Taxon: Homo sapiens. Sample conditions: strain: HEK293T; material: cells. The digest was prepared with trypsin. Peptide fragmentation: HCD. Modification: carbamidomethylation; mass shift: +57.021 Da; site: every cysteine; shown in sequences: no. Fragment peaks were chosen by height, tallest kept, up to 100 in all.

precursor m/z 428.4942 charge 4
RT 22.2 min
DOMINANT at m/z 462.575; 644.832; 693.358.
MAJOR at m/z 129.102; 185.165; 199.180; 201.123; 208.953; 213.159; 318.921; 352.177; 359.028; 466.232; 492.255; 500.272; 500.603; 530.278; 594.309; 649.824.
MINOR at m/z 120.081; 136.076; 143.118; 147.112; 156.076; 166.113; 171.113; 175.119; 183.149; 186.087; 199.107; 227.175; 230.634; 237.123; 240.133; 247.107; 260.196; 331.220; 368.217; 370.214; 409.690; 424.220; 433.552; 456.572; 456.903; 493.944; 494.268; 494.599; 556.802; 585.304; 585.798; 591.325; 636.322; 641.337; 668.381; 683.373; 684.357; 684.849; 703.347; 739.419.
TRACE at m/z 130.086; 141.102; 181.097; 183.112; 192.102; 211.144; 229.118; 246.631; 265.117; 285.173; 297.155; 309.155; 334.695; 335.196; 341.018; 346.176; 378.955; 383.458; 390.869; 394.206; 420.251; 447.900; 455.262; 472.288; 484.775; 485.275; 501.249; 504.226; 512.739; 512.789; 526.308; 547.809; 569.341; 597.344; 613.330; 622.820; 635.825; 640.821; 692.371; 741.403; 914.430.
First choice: VLLPTQKIDNEERR
Chance of being right: 99%
Modified residues: none
Precursor mass error: +3.1 ppm
Share of listed intensity explained: 64%
Bond coverage: 11 of 13
Protein match: Protein LTV1 homolog (LTV1, Q96GA3)
Protein positions: 39-52
Taxon: Homo sapiens
Observed mass: 1709.948 Da
Peak annotations: 166.113 is y_2^2, 171.113 is internal PT-28, 175.119 is y_1, 181.097 is internal PT-18, 183.149 is internal LP-28, 185.165 is a_2, 199.107 is internal PT, 199.180 is internal LL-28, 201.123 is internal ID-28, 211.144 is internal LP, 213.159 is b_2, 227.175 is internal LL, 229.118 is internal ID, 230.634 is y_3^2, 331.220 is y_2, 352.177 is y_5^2, 409.690 is y_6^2, 455.262 is internal PTQK, 462.575 is y_11^3, 466.232 is y_7^2, 485.275 is internal QKID, 500.272 is y_12^3, 500.603 is y_12^3+i, 530.278 is y_8^2, 585.304 is y_9-18^2, 585.798 is y_9-17^2, 594.309 is y_9^2, 635.825 is y_10-18^2, 636.322 is y_10-17^2, 644.832 is y_10^2, 683.373 is internal PTQKID, 684.357 is y_11-18^2, 684.849 is y_11-17^2, 693.358 is y_11^2, 703.347 is y_5, 914.430 is y_7-17